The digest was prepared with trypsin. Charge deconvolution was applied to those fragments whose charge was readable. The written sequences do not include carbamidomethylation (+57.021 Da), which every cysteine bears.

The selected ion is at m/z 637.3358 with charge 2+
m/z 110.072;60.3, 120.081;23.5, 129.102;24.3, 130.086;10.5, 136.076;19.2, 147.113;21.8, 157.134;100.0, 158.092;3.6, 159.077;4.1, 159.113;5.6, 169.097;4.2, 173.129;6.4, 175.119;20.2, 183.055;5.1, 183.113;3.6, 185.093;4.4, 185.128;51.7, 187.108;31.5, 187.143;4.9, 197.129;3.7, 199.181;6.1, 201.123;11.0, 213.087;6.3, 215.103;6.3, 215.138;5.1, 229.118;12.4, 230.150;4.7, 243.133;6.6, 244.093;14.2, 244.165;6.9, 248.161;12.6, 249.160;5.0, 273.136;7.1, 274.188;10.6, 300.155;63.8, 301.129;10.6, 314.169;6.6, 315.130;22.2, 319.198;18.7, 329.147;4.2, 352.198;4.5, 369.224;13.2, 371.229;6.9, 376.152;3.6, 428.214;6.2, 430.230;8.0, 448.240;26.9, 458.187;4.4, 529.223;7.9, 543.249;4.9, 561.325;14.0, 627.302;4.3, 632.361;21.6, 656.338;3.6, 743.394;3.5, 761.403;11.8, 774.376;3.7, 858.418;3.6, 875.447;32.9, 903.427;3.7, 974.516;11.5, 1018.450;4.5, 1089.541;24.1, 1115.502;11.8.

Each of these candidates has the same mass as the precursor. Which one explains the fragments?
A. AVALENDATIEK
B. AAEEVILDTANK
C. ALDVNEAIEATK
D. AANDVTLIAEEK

The peptide is ALDVNEAIEATK (C). The counts of b and y ions that match are 2 for A, 1 for B, 12 for C and 1 for D.

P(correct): 99%
Assigned peaks:
129.10 → y1-18
130.09 → y1-17
147.11 → y1
157.13 → a2
185.13 → b2
187.11 → int DV-28
201.12 → int LD-28
215.10 → int DV
215.14 → int IE-28
229.12 → int LD
230.15 → y2-18
243.13 → int IE
244.09 → int NE
248.16 → y2
300.16 → b3
314.17 → int EAI
315.13 → int NEA
319.20 → y3
329.15 → int DVN
428.21 → int NEAI
430.23 → y4-18
448.24 → y4
458.19 → int DVNE
561.33 → y5
632.36 → y6
743.39 → y7-18
761.40 → y7
858.42 → y8-17
875.45 → y8
974.52 → y9
1089.54 → y10